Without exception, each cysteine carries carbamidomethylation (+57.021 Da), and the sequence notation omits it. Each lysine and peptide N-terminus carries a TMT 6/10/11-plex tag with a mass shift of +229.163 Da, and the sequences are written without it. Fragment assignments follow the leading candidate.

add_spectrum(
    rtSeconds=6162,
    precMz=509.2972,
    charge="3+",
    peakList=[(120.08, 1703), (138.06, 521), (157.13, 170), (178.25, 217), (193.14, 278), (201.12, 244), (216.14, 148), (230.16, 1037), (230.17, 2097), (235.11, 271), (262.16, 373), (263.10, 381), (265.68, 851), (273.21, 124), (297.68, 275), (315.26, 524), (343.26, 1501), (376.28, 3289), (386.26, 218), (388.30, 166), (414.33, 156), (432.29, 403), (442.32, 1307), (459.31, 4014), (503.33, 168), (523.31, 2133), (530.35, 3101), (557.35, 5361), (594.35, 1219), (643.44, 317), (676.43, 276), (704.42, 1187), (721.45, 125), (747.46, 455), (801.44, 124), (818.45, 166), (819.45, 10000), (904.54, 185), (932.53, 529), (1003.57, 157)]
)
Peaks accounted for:
y_1 +K: 376.28
y_2 +M[Oxidation]: 523.31
y_2^2+: 262.16
y_3 +A: 594.35
y_3^2+: 297.68
b_1 +L: 343.26
b_2 +V: 442.32
b_3 +D: 557.35
b_4 +F: 704.42
b_5 +D: 819.45
b_6 +L: 932.53
b_7 +A: 1003.57
y_2-CH4SO: 459.31
y_2-CH4SO^2+: 230.16
y_3-CH4SO: 530.35
y_3-CH4SO^2+: 265.68
y_4-CH4SO: 643.44
b_5-H2O: 801.44
a_1: 315.26
a_2: 414.33
a_4: 676.43
a_6: 904.54
int(DF-CO): 235.11
int(DF): 263.10
imm. F: 120.08
tag ion: 230.17
Sequence: LVDFDLAM[Oxidation]K
Probability correct: 0.99
Runners-up: nothing close
Mods: oxidation on M8
Molecular formula: C64[13C]8H118N12[15N]2O19S
Calculated monoisotopic mass: 1524.8627 Da
Precursor mass error: +4.6 ppm
From protein: Oxidoreductase FAD/NAD(P)-binding domain protein (Dhaf_3502, B8FQ59)
Protein positions: 249-257
Precursor neutral mass: 1524.870 Da
Residues the ladder does not order: none

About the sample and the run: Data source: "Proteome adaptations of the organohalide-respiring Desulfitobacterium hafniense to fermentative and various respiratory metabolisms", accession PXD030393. Origin (species): Desulfitobacterium hafniense DCB-2. Conditions of this sample: strain: DCB-2; material: cells; extract: OFF-Gel peptide fraction; fraction: 01. Protease used: trypsin. The spectra come from Orbitrap Fusion Lumos, and fragmentation was by HCD.